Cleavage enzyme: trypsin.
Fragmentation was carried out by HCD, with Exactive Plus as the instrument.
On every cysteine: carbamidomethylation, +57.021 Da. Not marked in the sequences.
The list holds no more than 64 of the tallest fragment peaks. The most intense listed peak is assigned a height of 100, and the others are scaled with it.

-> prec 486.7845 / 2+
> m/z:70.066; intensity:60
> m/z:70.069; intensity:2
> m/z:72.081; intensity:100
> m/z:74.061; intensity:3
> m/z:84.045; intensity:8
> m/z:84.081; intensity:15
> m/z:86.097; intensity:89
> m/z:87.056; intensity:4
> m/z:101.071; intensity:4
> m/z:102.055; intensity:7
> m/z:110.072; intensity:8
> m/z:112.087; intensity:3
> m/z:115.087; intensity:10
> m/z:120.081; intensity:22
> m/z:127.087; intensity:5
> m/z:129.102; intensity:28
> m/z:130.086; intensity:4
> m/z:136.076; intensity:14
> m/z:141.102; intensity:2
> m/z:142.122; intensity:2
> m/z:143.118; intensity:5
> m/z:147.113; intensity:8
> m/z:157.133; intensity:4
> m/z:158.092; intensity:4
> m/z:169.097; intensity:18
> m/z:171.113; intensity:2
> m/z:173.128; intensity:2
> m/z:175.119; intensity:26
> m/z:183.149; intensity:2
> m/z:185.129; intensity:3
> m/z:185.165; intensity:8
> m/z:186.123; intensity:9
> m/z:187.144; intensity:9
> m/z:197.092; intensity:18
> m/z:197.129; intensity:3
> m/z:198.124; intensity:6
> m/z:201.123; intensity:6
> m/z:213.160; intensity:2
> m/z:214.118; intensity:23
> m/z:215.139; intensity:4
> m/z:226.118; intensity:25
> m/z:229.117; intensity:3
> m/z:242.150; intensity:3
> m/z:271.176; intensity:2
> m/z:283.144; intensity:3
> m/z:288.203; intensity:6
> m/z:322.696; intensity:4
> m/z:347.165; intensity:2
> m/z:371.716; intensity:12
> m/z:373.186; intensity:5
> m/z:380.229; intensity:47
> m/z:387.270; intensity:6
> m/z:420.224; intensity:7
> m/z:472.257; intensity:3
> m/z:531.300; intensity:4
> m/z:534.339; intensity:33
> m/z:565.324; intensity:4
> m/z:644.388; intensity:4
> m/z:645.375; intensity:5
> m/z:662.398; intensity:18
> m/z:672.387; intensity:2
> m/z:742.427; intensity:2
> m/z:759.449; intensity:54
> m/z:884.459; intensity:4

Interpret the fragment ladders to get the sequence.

The precursor at m/z 486.7845, charge 2+, has a neutral mass of 971.554 Da.

In the y series, reading runs from the C-terminus and begins at water plus a proton (19.018):
y1 175.119: +156.101 = R
y2 288.203: +113.084 = L/I
y3 387.270: +99.067 = V
y4 534.339: +147.069 = F
y5 662.398: +128.059 = Q
y6 759.449: +97.051 = P
Taking the last y ion from MH+ leaves 213.11 = possibly G + R, or N + V (order not shown)

So far the sequence reads [213.11]PQFVLR, with masses in place of the unread parts. Mass does not tell L from I, so L stands for either.

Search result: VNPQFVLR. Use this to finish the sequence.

213.11: VN, 213.111 by calculation
The peptide's calculated mass is 971.555 Da.

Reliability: very high
Matched peaks: 70.07 = Imm-P; 72.08 = Imm-V; 84.05 = Imm-Q-NH3; 86.10 = Imm-L/I; 87.06 = Imm-N; 101.07 = Imm-Q; 112.09 = Imm-R-NH3; 120.08 = Imm-F; 158.09 = y1-NH3; 175.12 = y1; 185.17 = int. VL-CO; 186.12 = a2; 197.09 = b2-NH3; 198.12 = int. PQ-CO; 213.16 = int. VL; 214.12 = b2; 226.12 = int. PQ; 271.18 = y2-NH3; 288.20 = y2; 371.72 = y6-NH3^2; 373.19 = int. PQF; 380.23 = y6^2; 387.27 = y3; 472.26 = int. PQFV; 534.34 = y4; 645.38 = y5-NH3; 662.40 = y5; 742.43 = y6-NH3; 759.45 = y6